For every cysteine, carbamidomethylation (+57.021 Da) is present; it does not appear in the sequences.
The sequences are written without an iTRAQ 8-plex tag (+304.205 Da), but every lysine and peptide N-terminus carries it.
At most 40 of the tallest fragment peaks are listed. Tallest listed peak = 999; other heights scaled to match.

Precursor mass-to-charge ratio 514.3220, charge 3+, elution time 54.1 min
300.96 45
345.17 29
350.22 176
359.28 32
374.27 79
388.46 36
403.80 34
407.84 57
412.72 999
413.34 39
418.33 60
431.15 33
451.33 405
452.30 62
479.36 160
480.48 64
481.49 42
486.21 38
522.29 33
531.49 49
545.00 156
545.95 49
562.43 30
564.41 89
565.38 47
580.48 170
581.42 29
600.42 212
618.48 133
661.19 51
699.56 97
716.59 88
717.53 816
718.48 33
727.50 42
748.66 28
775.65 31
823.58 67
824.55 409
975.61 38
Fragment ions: y1 +K at 451.33, y2 +E at 580.48, y3 +F at 727.50, y4 +P at 824.55, y4++ at 412.72, b1 +L at 418.33, b2 +L at 531.49, b3 +S at 618.48, b4 +V at 717.53, b4++ at 359.28, b5++ +P at 407.84, y4-H2O++ at 403.80, b3-H2O at 600.42, b4-H2O at 699.56, b4-H2O++ at 350.22, y1 isotope at 452.30, y2 isotope at 581.42, b4 isotope at 718.48
Assignment: LLSVPFEK
Probability correct: 99%
Not ruled out: nothing close
Elemental formula: C59[13C]14H121N15[15N]2O18
Theoretical neutral mass: 1539.9486 Da
Error: -2.9 ppm
Cleavages seen: 7 of 7
Neutral mass: 1539.944 Da
Residues whose order the peaks leave open: none

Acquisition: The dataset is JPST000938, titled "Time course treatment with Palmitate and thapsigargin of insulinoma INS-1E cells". The sample analysed here came from Rattus rattus. Conditions of this sample: material: INS-1E insulinoma cells; strain: INS-1E. The peptides result from digestion with trypsin. The peptide ions were fragmented by CID; the mass spectrometer was LTQ Orbitrap Velos. Fragments were measured at unit resolution, so match them within 0.5 m/z.